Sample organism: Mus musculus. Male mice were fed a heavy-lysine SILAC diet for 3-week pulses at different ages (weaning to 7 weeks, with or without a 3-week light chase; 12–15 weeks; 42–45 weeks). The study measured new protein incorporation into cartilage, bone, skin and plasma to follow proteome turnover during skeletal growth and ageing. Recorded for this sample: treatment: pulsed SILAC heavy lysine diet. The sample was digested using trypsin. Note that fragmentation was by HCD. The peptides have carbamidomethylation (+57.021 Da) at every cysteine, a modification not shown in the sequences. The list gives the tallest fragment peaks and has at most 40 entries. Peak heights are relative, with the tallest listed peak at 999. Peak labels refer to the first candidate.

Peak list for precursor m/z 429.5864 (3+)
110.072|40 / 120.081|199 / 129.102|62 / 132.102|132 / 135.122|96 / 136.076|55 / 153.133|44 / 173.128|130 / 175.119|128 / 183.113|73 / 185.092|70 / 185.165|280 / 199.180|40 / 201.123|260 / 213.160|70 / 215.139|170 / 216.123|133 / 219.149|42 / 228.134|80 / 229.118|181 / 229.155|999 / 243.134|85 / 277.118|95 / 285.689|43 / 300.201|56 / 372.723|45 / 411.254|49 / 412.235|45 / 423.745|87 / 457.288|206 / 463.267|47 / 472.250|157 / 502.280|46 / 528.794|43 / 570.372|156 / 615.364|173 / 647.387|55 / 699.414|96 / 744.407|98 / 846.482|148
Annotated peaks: 120.081 [imm(F)], 175.119 [y1], 185.165 [a2], 213.160 [b2], 285.689 [y5 2+], 423.745 [y7 2+], 457.288 [y4], 528.794 [y9-H2O 2+], 570.372 [y5], 699.414 [y6], 846.482 [y7]
Proposed sequence: IVEVFEIGPKR 0.99
PTMs: none | Molecular formula: C60H99N15O16 | Explained intensity: 29% | Cleavages seen: 6 of 10 | Protein: Collagen alpha-1(XII) chain (Col12a1, Q60847) | Protein's organism: Mus musculus | Precursor neutral mass: 1285.737 Da